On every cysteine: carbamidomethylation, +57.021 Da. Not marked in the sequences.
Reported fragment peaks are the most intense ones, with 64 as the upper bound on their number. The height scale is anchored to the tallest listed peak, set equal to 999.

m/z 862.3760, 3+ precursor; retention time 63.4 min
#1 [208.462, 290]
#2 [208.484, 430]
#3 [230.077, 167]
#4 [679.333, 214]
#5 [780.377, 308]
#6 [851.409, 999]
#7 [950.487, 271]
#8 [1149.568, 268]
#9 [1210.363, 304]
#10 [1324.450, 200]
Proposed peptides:
1. NDDDSSEAM[Oxidation]NDILAQVATNTETSK, 0.90
Modified residues: oxidation on M9
Elemental formula: C101H165N29O48S
Precursor mass error: -0.8 ppm
Matched intensity: 73%
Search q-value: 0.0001
From protein: AP-1 complex subunit gamma-1 (AP1G1, O43747)
Protein positions: 259-282
Species: Homo sapiens
What each peak is:
230.077: b2
679.333: y6
780.377: y7
851.409: y8
950.487: y9
1149.568: y11
1210.363: b11

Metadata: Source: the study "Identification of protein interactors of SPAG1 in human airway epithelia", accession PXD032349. The specimen is from Homo sapiens. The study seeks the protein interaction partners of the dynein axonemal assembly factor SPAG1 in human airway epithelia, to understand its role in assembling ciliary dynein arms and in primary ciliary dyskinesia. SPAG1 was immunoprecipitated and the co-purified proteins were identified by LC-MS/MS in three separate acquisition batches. Protease: trypsin. Recorded with HCD fragmentation (instrument: Q Exactive HF).